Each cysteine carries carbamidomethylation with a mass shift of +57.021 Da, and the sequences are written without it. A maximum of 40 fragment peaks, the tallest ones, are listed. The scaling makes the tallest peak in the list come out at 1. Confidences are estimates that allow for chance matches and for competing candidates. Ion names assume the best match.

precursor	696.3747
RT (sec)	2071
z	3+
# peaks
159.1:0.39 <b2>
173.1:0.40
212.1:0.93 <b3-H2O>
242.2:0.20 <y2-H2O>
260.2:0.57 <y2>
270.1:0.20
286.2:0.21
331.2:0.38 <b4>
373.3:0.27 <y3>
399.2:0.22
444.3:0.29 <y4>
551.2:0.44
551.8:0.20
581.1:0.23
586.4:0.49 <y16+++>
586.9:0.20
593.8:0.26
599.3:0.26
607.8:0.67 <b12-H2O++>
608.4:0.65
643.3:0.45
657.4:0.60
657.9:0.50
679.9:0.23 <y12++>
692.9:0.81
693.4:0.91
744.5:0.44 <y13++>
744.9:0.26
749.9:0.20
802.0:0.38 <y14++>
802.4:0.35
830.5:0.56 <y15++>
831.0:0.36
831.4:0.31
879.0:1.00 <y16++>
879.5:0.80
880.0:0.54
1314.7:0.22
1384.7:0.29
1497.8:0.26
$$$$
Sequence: GTATPGN(deam)EAEFRQALVALLK
Probability: 0.45
Other possibilities: GTATPGNEAEFRQ(deam)ALVALLK - 0.25
Positional isomers that this scan does not fully resolve.

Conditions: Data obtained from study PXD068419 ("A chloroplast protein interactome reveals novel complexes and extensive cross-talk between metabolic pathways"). The biological material was derived from Chlamydomonas reinhardtii. The sample: material: cells; genotype: expressing Venus-3xFLAG-tagged chloroplast protein; treatment: anti-FLAG affinity purification; medium: TP medium, air bubbling, 150 umol photons m-2 s-1 light; extract: FLAG pull-down eluate, in-gel tryptic digest. For digestion, trypsin was used. For these measurements the instrument was Orbitrap Fusion Lumos. Expect fragment mass errors of up to 0.5 m/z.